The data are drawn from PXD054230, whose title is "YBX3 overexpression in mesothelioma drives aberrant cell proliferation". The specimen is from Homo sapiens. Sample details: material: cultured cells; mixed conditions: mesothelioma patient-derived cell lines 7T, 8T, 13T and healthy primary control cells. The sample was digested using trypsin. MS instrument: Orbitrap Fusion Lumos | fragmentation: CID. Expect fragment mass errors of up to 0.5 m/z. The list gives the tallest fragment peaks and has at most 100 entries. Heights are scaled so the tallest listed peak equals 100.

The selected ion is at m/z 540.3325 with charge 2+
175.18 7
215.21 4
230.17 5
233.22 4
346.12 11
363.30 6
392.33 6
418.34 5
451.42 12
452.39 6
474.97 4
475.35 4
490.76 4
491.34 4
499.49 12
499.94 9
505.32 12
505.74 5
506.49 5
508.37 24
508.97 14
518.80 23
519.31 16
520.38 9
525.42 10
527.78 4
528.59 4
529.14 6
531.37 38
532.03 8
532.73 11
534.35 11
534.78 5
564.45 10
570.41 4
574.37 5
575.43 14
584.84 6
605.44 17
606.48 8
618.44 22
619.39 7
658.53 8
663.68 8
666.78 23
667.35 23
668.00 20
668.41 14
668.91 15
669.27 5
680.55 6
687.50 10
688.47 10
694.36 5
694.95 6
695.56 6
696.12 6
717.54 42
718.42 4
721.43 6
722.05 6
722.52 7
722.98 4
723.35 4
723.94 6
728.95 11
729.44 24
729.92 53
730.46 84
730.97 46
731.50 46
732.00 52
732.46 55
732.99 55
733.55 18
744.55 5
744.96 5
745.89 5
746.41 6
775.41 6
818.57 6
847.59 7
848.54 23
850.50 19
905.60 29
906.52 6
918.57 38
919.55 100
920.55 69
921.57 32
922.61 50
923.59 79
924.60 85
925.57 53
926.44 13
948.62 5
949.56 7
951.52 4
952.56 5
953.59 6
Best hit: (tmtpro)-SLLVMGR
Confidence: good
Close rivals: n/a
Modified residues: a TMTpro tag on the N-terminus
Elemental formula: C41[13C]7H87N11[15N]2O12S
Theoretical neutral mass: 1078.6493 Da
Error: +1.0 ppm
Explained intensity: 14%
Cleavages seen: 6 of 6
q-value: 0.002
Organism: Homo sapiens
Observed mass: 1078.650 Da
Stretches of unproven order: none
What each peak is: y1 (175.18) | y3 (363.30) | y5 (575.43) | y6 (688.47) | b1 (392.33) | b2 (505.32) | b3 (618.44) | b4 (717.54) | b5 (848.54) | b6 (905.60) | y2-NH3 (215.21) | y3-NH3 (346.12) | precursor-H2O++ (531.37) | b3 isotope (619.39) | b4 isotope (718.42) | b6 isotope (906.52)